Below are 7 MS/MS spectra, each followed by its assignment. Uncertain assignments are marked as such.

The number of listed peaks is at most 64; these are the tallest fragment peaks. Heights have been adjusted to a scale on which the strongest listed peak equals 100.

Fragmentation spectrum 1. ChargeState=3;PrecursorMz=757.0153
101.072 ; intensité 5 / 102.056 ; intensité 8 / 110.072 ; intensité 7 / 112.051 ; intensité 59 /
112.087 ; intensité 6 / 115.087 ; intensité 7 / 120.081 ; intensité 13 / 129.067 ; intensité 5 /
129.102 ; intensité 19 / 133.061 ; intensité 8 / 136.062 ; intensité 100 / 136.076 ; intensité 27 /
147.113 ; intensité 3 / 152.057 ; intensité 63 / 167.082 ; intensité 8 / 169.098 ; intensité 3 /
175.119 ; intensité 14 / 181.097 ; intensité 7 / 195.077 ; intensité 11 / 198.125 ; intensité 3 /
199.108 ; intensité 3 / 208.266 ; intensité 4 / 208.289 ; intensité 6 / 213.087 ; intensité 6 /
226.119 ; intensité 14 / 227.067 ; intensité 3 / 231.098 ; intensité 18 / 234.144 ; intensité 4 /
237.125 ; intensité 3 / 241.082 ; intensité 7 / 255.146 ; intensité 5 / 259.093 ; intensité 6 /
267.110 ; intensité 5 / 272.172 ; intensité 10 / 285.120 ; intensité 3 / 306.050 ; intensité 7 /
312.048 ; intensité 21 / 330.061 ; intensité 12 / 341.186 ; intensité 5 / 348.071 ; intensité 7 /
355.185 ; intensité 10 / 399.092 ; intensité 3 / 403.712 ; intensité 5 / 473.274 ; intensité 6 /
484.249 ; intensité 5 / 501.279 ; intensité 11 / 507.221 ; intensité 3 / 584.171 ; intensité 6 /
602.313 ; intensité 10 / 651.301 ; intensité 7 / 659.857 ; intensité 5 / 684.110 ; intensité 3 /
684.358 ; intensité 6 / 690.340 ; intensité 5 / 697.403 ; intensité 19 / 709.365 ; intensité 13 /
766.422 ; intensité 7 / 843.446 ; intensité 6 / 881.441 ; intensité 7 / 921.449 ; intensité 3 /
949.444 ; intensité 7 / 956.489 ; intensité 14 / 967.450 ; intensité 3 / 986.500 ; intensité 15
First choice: EEPETRPQPPQDS(+79.97)PVTQPR picked at isotope +1 (0.99)
PTMs: phosphorylation on S13
Peaks accounted for: 101.072 [Q immonium], 102.056 [a1], 112.087 [R-NH3 immonium], 175.119 [y1], 231.098 [a2], 241.082 [b2-H2O], 255.146 [y2-NH3], 259.093 [b2], 272.172 [y2], 484.249 [y4-NH3], 501.279 [y4], 602.313 [y11-H3PO4 2+], 651.301 [y11 2+], 697.403 [y6], 709.365 [internal-PETRPQ], 766.422 [y7-H3PO4], 843.446 [y15-H3PO4 2+], 881.441 [y8-H3PO4], 949.444 [b8-H2O], 956.489 [y17-H3PO4 2+], 967.450 [b8]

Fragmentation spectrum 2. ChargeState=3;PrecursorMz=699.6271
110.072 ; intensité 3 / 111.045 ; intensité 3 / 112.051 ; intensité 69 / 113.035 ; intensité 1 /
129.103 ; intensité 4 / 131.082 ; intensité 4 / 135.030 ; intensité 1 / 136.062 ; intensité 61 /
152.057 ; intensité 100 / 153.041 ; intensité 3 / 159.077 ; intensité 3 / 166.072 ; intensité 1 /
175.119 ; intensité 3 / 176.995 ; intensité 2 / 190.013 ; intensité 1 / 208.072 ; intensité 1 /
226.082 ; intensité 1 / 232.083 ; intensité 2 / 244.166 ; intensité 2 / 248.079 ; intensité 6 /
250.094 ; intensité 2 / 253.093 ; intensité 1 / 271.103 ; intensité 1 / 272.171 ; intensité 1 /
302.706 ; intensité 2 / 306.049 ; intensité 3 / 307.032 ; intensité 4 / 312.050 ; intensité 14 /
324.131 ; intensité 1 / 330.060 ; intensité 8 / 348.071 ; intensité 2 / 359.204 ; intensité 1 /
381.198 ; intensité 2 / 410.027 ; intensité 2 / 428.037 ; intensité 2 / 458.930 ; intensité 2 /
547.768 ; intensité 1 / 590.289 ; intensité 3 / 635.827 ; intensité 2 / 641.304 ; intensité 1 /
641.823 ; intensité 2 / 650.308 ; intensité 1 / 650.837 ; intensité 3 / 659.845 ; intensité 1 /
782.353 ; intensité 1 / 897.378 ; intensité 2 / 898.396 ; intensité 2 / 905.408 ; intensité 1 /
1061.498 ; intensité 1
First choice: SAGTS(+79.97)PTESHGVSNNPSSGSR picked at isotope +1 (0.40); else SAGT(+79.97)SPTESHGVSNNPSSGSR picked at isotope +1 (0.05); else another sequence or form (0.55)
Same sequence; the site is what is uncertain.
Peaks accounted for for the first candidate: 110.072 [H immonium], 131.082 [a2], 159.077 [b2], 175.119 [y1], 590.289 [y6], 905.408 [y9], 1061.498 [y11]

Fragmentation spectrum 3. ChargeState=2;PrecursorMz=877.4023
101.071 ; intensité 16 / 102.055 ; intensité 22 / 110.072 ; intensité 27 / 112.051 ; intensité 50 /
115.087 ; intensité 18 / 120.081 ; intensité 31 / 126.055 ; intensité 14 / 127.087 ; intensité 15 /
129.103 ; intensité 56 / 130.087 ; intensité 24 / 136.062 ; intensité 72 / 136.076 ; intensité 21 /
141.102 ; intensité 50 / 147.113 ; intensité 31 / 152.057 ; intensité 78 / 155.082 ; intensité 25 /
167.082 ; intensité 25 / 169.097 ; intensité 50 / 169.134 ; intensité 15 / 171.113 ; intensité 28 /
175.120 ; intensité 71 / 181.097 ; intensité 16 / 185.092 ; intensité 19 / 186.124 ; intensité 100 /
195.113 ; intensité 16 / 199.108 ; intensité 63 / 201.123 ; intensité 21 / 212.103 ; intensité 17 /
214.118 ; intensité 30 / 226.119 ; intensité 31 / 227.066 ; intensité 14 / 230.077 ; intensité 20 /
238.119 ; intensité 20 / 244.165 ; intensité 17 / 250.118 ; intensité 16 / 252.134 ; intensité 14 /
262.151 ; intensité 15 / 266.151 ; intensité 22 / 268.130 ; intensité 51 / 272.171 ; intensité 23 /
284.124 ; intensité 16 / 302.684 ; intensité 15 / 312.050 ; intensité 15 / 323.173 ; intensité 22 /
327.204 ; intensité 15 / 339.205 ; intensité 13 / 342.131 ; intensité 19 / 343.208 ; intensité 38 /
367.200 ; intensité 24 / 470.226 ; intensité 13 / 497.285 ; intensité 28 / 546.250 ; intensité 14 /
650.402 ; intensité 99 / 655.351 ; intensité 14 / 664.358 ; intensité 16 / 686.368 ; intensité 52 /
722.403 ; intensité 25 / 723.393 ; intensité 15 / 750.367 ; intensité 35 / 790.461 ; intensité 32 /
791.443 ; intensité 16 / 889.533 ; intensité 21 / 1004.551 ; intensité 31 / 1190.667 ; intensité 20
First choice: TPS(+79.97)VSVDVAS(+79.97)PPLPAR picked at isotope +1 (0.70); else T(+79.97)PSVSVDVAS(+79.97)PPLPAR picked at isotope +1 (0.15); else TPSVS(+79.97)VDVAS(+79.97)PPLPAR picked at isotope +1 (0.15)
Same sequence; the site is what is uncertain.
Peaks accounted for for the first candidate: 171.113 [a2], 175.120 [y1], 181.097 [b2-H2O], 199.108 [b2], 268.130 [b3-H3PO4], 343.208 [y3], 367.200 [b4-H3PO4], 650.402 [y6], 790.461 [y8-H3PO4], 889.533 [y9-H3PO4], 1004.551 [y10-H3PO4], 1190.667 [y12-H3PO4]

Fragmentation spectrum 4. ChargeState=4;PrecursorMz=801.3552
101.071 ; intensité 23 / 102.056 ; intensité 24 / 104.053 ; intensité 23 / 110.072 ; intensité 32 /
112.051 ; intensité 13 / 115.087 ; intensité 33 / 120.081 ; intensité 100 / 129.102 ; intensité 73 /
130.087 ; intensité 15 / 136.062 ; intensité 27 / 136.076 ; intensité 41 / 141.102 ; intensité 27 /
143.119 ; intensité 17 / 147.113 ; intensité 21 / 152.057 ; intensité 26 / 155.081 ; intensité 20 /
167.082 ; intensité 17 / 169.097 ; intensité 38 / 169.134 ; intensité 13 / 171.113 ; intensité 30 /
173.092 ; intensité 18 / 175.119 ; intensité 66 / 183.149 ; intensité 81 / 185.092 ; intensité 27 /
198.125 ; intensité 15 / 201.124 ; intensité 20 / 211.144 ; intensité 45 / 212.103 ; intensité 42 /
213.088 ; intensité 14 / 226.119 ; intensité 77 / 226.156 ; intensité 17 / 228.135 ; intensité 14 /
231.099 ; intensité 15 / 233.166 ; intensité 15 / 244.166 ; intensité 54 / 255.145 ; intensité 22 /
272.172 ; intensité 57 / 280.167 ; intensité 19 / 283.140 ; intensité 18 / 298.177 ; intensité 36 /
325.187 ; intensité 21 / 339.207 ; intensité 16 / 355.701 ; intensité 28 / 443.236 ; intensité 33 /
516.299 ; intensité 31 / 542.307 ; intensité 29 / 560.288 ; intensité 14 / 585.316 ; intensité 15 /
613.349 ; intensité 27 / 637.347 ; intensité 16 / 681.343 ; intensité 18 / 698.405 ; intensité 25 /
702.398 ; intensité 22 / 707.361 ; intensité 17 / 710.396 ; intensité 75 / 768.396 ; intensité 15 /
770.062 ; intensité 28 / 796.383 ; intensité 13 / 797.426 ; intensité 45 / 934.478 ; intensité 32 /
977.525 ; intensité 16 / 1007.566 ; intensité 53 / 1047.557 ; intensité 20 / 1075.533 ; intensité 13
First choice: S(+79.97)DSDVADRNQGGSTGMEAAPQLGGLFAGGMPK picked at isotope +1 (0.25); else SDS(+79.97)DVADRNQGGSTGMEAAPQLGGLFAGGMPK picked at isotope +1 (0.25); else another sequence or form (0.50)
Same sequence; the site is what is uncertain.
Peaks accounted for for the first candidate: 101.071 [Q immonium], 102.056 [E immonium], 104.053 [M immonium], 120.081 [F immonium], 129.102 [y1-H2O], 130.087 [y1-NH3], 147.113 [y1], 226.156 [y2-H2O], 244.166 [y2], 560.288 [y6], 707.361 [y7], 934.478 [y10], 1047.557 [y11]

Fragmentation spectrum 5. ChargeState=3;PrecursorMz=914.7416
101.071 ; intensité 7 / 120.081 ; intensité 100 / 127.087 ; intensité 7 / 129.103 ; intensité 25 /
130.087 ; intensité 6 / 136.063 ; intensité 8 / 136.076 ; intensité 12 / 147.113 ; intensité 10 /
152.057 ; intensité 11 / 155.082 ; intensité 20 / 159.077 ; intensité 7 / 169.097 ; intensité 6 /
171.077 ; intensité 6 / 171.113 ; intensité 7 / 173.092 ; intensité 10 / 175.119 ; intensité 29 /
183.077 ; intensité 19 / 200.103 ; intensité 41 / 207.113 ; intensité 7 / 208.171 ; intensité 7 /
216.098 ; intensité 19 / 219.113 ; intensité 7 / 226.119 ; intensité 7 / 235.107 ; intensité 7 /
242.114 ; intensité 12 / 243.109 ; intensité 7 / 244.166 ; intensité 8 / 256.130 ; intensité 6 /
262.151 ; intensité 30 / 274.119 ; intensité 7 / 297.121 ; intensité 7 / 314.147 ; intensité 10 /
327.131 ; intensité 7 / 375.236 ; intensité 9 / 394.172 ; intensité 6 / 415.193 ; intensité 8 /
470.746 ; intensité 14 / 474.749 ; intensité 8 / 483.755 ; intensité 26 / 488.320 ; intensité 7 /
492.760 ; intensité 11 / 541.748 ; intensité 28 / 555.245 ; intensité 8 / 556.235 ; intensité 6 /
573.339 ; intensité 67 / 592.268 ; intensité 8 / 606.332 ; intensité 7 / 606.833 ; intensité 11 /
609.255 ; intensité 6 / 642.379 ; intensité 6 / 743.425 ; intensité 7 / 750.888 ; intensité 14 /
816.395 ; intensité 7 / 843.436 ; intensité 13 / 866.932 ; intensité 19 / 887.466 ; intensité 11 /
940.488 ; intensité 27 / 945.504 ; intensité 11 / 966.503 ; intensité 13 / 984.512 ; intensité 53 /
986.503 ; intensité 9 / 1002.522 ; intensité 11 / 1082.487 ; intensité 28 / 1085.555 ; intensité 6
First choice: AQNTGTSTGSFGSGSFATPGSTS(+79.97)PTLSR picked at isotope +1 (0.65); else AQNTGTSTGSFGSGSFATPGS(+79.97)TSPTLSR picked at isotope +1 (0.10); else AQNTGTSTGSFGSGSFATPGST(+79.97)SPTLSR picked at isotope +1 (0.10)
Same sequence; the site is what is uncertain.
Peaks accounted for for the first candidate: 101.071 [Q immonium], 120.081 [F immonium], 127.087 [internal-PG-CO], 155.082 [internal-PG], 159.077 [internal-TG], 173.092 [internal-AT], 175.119 [y1], 183.077 [b2-NH3], 200.103 [b2], 207.113 [internal-SF-CO], 216.098 [internal-NT], 219.113 [internal-FA], 235.107 [internal-SF], 242.114 [internal-PGS], 243.109 [internal-QN], 256.130 [internal-TPG], 262.151 [y2], 297.121 [b3-NH3], 314.147 [b3], 375.236 [y3], 415.193 [b4], 492.760 [y10-H3PO4 2+], 541.748 [y10 2+], 556.235 [b6-NH3], 573.339 [y5], 592.268 [y11 2+], 887.466 [y9-H3PO4], 984.512 [y10-H3PO4], 1082.487 [y10], 1085.555 [y11-H3PO4]

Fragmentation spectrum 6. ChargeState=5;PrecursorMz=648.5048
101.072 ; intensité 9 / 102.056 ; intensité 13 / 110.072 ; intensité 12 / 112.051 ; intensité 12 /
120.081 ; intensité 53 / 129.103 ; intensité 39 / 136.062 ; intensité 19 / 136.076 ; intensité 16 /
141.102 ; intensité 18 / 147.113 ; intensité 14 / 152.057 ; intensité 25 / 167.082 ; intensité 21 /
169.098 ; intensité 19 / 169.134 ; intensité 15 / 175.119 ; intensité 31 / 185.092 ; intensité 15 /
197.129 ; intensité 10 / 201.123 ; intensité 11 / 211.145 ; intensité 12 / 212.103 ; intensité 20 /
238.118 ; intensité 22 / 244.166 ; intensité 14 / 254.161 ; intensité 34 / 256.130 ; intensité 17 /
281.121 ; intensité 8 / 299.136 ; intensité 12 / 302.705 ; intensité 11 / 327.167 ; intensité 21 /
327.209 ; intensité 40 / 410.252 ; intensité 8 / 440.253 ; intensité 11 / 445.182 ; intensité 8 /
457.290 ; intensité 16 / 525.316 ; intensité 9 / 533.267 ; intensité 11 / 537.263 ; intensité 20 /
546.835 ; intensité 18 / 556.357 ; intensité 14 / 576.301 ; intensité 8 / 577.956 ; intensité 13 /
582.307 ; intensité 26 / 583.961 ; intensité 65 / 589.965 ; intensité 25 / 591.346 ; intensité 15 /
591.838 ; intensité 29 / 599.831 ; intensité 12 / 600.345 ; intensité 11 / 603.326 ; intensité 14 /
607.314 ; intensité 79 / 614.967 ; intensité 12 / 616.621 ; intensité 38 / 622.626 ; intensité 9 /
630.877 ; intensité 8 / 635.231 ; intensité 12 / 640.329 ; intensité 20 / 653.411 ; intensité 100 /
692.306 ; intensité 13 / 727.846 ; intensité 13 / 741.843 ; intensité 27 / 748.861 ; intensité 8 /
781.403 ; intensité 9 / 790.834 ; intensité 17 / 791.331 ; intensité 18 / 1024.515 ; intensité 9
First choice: NS(+79.97)M(+15.99)RPATESREGS(+79.97)VPNSPAPSAALPVGRPK picked at isotope +2 (0.30); else NS(+79.97)M(+15.99)RPATES(+79.97)REGSVPNSPAPSAALPVGRPK picked at isotope +2 (0.15); else NSM(+15.99)RPAT(+79.97)ESREGS(+79.97)VPNSPAPSAALPVGRPK picked at isotope +2 (0.10); else NS(+79.97)M(+15.99)RPAT(+79.97)ESREGSVPNSPAPSAALPVGRPK picked at isotope +2 (0.10); else another sequence or form (0.35)
Same sequence; the site is what is uncertain.
Peaks accounted for for the first candidate: 102.056 [E immonium], 129.103 [y1-H2O], 147.113 [y1], 244.166 [y2], 327.209 [y6 2+], 457.290 [y4], 546.835 [y11 2+], 556.357 [y5], 630.877 [y13 2+], 653.411 [y6], 790.834 [b14-H3PO4 2+], 791.331 [b14-H3PO4 2+ isotope]

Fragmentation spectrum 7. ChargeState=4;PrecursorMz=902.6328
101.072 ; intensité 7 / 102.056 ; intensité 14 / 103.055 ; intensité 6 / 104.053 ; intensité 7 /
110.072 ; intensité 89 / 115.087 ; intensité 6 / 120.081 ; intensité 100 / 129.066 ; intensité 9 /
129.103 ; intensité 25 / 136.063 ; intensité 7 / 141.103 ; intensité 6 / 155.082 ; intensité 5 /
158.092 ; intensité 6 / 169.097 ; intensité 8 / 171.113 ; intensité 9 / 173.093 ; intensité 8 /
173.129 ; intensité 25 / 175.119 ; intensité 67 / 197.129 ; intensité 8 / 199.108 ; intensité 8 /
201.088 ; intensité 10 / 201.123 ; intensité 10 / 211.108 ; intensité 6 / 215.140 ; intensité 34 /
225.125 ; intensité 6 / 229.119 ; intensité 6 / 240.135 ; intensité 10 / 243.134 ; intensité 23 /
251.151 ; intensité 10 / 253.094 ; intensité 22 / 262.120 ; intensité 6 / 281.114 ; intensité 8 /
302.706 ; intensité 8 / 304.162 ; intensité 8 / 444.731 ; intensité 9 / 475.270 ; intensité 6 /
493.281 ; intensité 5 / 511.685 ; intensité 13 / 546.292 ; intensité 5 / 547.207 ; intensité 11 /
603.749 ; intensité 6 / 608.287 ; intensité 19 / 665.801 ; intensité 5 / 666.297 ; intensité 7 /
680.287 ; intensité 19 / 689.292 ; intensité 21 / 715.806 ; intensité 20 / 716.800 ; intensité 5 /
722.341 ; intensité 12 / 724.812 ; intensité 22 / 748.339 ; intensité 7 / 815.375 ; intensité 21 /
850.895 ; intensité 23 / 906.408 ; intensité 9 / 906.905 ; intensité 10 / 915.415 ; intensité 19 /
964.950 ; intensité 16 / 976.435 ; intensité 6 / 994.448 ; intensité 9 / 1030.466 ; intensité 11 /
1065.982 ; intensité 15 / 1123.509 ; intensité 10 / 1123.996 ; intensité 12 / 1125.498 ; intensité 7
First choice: ELLHDEQEMHDAMVEAGEIDS(+79.97)EEEREALDR picked at isotope +2 (0.99)
PTMs: phosphorylation on S21
Peaks accounted for: 101.072 [Q immonium], 102.056 [a1], 104.053 [M immonium], 110.072 [H immonium], 129.066 [internal-AG], 158.092 [y1-NH3], 173.093 [internal-EA-CO], 175.119 [y1], 201.088 [internal-EA], 201.123 [internal-VE-CO], 211.108 [internal-VE-H2O], 215.140 [a2], 225.125 [b2-H2O], 229.119 [internal-VE], 243.134 [b2], 251.151 [internal-LH], 253.094 [internal-HD], 444.731 [y7 2+], 475.270 [b4-H2O], 493.281 [b4], 608.287 [y10-H3PO4 2+], 665.801 [y11-H3PO4 2+], 666.297 [y11-H3PO4 2+ isotope], 680.287 [b11-H2O 2+], 689.292 [b11 2+], 715.806 [b12-H2O 2+], 722.341 [y12-H3PO4 2+], 724.812 [b12 2+], 815.375 [y14-H3PO4 2+], 850.895 [y15-H3PO4 2+], 915.415 [y16-H3PO4 2+], 964.950 [y17-H3PO4 2+], 976.435 [b8-H2O], 994.448 [b8], 1030.466 [y18-H3PO4 2+], 1065.982 [y19-H3PO4 2+], 1123.509 [y20-H3PO4 2+], 1125.498 [b9]

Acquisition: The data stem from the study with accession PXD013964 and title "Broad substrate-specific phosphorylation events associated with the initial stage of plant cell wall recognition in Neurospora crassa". Sample species: Neurospora crassa. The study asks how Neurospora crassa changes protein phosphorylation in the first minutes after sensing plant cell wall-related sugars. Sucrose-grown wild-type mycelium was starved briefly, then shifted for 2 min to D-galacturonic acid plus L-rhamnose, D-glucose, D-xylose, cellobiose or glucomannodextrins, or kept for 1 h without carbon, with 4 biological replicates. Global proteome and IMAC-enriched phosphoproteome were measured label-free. Proteolysis was carried out with trypsin. Instrument used: Q Exactive.